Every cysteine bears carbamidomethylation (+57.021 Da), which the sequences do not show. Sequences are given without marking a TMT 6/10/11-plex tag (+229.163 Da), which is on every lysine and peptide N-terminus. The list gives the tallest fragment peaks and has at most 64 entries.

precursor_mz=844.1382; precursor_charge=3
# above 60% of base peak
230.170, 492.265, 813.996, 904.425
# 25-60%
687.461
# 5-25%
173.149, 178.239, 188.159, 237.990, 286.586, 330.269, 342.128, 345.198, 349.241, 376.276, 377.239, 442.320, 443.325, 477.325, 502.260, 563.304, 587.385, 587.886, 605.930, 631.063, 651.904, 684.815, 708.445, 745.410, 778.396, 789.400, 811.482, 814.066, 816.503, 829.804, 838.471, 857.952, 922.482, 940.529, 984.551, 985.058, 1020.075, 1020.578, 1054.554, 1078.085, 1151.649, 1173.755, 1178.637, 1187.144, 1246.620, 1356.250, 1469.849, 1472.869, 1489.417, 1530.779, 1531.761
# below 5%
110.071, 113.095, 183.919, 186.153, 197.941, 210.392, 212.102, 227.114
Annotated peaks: PN internal 212.10, tag ion 230.17, PED internal 342.13, a1 349.24, y1 376.28, b1 377.24, y2 477.33, b2 492.27, b3 563.30, y6(2+) 587.39, y6(2+) M+1 587.89, y7(2+) 651.90, y4 687.46, y8(2+) 708.45, b5 789.40, y10(2+) 814.00, y5 816.50, p-NH3(3+) 838.47, b11(2+) 857.95, b6 904.43, b12(2+) 922.48, PNLEKE internal 940.53, y13(2+) 984.55, y14(2+) 1020.08, y14(2+) M+1 1020.58, y6 1173.76
ID: FDAPEDPNLEKEPLTK (confident, 99%)
PTMs: only the fixed ones; Molecular formula: C106[13C]12H187N22[15N]3O35; Calculated mass: 2529.3935 Da; Explained intensity: 68%; Bonds covered: 12 of 15; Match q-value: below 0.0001; Protein: Succinate dehydrogenase assembly factor 4, mitochondrial (SDHAF4, A0ABI7XTY1); Protein positions: 57-72

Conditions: The sample under study is from Felis catus. Experimental condition: material: kidney cortex. Protease: trypsin. Run on Orbitrap Fusion Lumos.